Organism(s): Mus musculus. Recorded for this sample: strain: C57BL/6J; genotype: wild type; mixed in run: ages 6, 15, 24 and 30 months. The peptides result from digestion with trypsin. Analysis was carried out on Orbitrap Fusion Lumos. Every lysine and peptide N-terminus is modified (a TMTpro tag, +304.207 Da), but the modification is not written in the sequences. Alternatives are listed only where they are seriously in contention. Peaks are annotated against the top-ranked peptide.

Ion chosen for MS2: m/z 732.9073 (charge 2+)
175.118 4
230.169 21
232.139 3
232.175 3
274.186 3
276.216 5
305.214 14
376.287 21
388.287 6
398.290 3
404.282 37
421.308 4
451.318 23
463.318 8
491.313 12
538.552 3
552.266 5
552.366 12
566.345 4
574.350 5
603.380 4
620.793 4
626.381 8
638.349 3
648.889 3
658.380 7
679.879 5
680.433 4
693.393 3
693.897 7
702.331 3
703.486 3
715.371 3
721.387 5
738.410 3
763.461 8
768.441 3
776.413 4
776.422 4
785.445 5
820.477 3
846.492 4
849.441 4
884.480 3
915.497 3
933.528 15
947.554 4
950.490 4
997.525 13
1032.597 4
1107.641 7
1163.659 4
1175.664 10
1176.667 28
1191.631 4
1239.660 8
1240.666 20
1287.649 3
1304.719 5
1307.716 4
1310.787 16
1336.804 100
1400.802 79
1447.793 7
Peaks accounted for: 404.282 b1; 451.318 y1; 376.287 a1; 305.214 cleaved tag; 997.525 y6-CH4SO; 552.366 y2; 491.313 b2; 463.318 a2; 763.461 y4-CH4SO; 721.387 b4-CH4SO; 574.350 b3-CH4SO; 950.490 b6-CH4SO; 849.441 b5-CH4SO; 638.349 b3
Peptide matches:
1. VSM[+15.9949]M[+15.9949]QTK (prob. 0.99)
Formula: C49[13C]14H111N11[15N]4O19S2
Protein's organism: Mus musculus
Residues the ladder does not order: M4-Q5